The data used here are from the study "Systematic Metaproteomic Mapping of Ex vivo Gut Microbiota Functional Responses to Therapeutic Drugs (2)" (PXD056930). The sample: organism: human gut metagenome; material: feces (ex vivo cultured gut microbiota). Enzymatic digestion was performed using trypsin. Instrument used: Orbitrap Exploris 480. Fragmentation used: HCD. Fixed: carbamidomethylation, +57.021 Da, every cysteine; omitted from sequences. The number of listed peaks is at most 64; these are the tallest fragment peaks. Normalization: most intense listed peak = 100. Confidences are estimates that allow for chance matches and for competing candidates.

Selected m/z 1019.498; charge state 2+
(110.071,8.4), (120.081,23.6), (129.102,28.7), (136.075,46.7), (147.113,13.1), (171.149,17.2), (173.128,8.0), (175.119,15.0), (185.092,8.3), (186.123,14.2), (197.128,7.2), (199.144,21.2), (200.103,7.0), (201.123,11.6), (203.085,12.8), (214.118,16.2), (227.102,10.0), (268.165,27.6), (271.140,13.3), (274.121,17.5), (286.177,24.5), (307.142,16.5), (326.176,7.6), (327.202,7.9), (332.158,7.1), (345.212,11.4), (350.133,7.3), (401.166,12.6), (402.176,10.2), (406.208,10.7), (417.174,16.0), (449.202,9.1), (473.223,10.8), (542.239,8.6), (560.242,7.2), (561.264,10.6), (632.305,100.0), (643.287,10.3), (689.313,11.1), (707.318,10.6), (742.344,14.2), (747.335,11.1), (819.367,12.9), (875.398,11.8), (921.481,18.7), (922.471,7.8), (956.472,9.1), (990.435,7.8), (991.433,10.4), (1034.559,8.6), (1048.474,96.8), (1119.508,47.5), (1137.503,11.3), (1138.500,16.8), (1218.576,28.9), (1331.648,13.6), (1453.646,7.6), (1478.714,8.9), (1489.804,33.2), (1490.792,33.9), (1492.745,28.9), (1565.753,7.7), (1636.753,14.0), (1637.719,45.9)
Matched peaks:
m/z 147.113: y1
m/z 307.142: y2
m/z 406.208: y3
m/z 632.305: y5
m/z 747.335: y6
m/z 1048.474: y9
m/z 1119.508: y10
m/z 1218.576: y11
m/z 1331.648: y12
m/z 1478.714: y13
m/z 1565.753: y14
m/z 203.085: b2
m/z 274.121: b3
m/z 402.176: b5
m/z 473.223: b6
m/z 560.242: b7
m/z 707.318: b8
m/z 129.102: y1-H2O
m/z 542.239: b7-H2O
m/z 689.313: b8-H2O
m/z 200.103: int(AAG)
m/z 227.102: int(PE)
m/z 268.165: int(VAP)
m/z 271.140: int(AAGA)
m/z 417.174: int(PGFD)
m/z 120.081: Imm-F
Top hit: AMAAGASFIVAPGFDPEVCK (0.99)
Elemental formula: C91H140N22O27S2 | Intensity explained: 50% | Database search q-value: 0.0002 | Observed mass: 2036.981 Da